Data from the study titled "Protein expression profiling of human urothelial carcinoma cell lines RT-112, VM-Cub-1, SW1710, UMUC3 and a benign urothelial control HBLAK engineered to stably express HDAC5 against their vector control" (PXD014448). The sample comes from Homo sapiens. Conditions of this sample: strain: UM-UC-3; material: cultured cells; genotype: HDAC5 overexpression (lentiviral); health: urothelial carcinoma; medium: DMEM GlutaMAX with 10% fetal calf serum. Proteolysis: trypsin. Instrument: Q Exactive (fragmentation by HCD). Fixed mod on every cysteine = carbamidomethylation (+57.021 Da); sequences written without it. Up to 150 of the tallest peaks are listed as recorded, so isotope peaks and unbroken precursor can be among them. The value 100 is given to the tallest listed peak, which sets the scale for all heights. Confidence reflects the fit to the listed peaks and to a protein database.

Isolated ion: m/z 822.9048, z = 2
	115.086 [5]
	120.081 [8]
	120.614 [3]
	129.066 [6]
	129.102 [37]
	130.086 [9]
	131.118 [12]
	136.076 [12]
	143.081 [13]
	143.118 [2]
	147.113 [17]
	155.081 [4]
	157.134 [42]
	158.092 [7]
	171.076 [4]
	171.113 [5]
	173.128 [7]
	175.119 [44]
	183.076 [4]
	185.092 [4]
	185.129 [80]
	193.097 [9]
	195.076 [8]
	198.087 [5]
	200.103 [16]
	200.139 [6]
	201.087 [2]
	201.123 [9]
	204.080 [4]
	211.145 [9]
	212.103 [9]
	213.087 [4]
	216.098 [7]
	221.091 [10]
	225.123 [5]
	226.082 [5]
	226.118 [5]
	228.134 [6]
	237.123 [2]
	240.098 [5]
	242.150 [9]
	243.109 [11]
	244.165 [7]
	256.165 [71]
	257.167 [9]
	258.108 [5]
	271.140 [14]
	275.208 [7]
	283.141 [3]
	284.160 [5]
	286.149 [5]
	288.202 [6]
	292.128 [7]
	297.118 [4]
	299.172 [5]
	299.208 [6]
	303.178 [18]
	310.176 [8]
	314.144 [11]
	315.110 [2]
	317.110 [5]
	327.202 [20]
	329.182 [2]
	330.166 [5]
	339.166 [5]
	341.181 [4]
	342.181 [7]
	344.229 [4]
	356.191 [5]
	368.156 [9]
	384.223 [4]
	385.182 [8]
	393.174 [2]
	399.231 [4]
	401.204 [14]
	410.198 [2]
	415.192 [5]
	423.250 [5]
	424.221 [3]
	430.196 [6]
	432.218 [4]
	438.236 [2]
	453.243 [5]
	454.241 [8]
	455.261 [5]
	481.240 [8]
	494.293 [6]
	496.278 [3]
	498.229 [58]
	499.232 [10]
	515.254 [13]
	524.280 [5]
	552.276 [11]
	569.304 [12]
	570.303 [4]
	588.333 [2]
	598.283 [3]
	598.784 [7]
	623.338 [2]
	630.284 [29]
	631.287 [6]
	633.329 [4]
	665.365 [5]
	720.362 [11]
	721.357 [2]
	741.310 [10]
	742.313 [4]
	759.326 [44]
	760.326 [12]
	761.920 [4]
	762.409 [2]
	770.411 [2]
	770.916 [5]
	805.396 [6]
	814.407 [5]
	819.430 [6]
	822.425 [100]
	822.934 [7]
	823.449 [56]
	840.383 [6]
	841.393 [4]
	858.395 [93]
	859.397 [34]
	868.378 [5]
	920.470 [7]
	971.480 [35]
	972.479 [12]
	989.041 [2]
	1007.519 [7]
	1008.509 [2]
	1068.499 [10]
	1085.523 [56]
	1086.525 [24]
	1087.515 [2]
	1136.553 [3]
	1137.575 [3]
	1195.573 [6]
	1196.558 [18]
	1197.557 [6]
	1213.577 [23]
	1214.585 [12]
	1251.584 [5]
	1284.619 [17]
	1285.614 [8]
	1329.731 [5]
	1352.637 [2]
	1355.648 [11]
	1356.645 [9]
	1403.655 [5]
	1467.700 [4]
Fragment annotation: no assignments
Matches: unassigned
Neutral mass: 1643.795 Da